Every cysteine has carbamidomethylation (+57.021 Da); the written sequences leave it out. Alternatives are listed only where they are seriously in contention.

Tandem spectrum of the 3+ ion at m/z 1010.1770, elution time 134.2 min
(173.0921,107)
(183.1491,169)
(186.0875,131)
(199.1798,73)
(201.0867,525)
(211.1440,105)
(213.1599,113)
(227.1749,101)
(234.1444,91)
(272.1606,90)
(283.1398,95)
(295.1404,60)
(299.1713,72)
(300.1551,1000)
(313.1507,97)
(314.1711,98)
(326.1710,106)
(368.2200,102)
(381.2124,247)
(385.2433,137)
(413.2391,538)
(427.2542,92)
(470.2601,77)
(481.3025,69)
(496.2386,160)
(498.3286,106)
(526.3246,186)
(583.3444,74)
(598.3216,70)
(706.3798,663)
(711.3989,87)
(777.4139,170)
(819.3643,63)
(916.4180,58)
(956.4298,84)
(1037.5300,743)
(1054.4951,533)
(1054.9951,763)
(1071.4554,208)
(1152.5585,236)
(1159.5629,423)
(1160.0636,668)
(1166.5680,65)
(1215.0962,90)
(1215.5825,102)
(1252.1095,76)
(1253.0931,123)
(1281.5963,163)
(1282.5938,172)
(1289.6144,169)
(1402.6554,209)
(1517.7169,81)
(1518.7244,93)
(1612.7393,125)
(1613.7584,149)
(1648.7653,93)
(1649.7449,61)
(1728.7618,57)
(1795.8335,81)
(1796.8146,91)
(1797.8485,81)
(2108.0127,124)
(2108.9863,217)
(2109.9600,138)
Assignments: y2 +SK 234.1444 | y3 +F 381.2124 | y4 +D 496.2386 | y6 +PL 706.3798 | y7 +A 777.4139 | y9 +PY 1037.5300 | y10 +D 1152.5585 | y11 +H 1289.6144 | y13 +DL 1517.7169 | y14 +M 1648.7653 | y15 +F 1795.8335 | y18²⁺ +PSQ 1054.4951 | y20²⁺ +PL 1159.5629 | y22²⁺ +GQ 1252.1095 | b2 +AE 201.0867 | b3 +V 300.1551 | b4 +L 413.2391 | b5 +L 526.3246 | b6 +G 583.3444 | b7 +Q 711.3989 | a2 173.0921 | a3 272.1606 | a4 385.2433 | a5 498.3286 | int(PL-CO) 183.1491 | int(GQ) 186.0875 | int(LL-CO) 199.1798 | int(PL) 211.1440 | int(VL) 213.1599 | int(LL) 227.1749 | int(GQP) 283.1398 | int(PSQ-H2O) 295.1404 | int(LGQ) 299.1713 | int(PSQ) 313.1507 | int(PLD) 326.1710 | y18²⁺+i 1054.9951 | y20²⁺+i 1160.0636 | y13+i 1518.7244
Shortlist:
  AEVLLGQPLPSQFMDLHDPYAPLDFSK (99%)
Precursor mass error: +1.3 ppm
From protein: Phospholipase D family protein (Bd1516, Q6MMV7)
Measured neutral mass: 3027.509 Da
Residues whose order the peaks leave open: A1-E2, P8-L9, P10-Q12, D15-L16, P19-Y20, P22-L23, S26-K27

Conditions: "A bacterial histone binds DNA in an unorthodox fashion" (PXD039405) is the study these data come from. Digestion was done with trypsin. These are HCD spectra.